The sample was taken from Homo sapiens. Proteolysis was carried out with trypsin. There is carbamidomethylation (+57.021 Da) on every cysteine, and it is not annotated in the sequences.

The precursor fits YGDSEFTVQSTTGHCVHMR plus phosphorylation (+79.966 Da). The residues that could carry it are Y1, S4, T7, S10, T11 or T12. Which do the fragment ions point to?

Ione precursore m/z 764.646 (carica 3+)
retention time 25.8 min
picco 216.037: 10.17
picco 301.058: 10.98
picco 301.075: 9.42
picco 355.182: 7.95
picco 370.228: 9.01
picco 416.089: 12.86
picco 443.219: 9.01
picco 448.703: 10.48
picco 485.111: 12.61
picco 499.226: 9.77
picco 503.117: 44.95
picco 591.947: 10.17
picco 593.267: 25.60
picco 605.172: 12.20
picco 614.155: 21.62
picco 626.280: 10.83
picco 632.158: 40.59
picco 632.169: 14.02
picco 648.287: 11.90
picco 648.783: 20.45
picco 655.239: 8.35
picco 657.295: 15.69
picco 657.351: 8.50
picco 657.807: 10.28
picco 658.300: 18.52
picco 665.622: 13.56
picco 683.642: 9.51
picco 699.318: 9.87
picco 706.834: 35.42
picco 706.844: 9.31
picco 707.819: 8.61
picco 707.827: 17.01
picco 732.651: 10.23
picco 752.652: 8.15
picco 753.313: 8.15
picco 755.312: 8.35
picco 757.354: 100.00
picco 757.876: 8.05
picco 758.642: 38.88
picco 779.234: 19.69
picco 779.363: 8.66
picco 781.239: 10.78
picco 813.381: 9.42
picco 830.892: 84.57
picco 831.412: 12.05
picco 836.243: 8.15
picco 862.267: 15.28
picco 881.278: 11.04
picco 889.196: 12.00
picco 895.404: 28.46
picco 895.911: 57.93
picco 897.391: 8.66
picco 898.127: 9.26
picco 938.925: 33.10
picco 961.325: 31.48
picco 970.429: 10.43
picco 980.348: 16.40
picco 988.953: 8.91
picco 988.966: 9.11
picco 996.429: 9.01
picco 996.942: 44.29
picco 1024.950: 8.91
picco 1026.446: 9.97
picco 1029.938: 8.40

The assignment to Y1 agrees with b2 at 301.058, b3 at 416.089 and y16++ at 938.925, while the assignment to S4 does not. Checked against b4 at 503.117, y13++ at 757.354 and y14++ at 830.892: Y1 fits, no fit for T7. What is seen for b4 at 503.117, y13++ at 757.354 and y14++ at 830.892 fits Y1 and does not fit S10. Modified at Y1: Y(ph)GDSEFTVQSTTGHCVHMR.

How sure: 99%
Fragment annotation:
| m/z | ion |
|---|---|
| 443.219 | y3 |
| 448.703 | y7++ |
| 499.226 | y8++ |
| 593.267 | y10++ |
| 657.295 | y11++ |
| 706.834 | y12++ |
| 757.354 | y13++ |
| 830.892 | y14++ |
| 895.404 | y15++ |
| 938.925 | y16++ |
| 996.429 | y17++ |
| 1024.950 | y18++ |
| 301.058 | b2 |
| 416.089 | b3 |
| 503.117 | b4 |
| 632.158 | b5 |
| 779.234 | b6 |
| 648.287 | y11-H2O++ |
| 648.783 | y11-NH3++ |
| 485.111 | b4-H2O |
| 614.155 | b5-H2O |
| 862.267 | b7-H2O |
| 961.325 | b8-H2O |
| 758.642 | precursor-H2O+++ |
| 895.911 | y15++ 13C |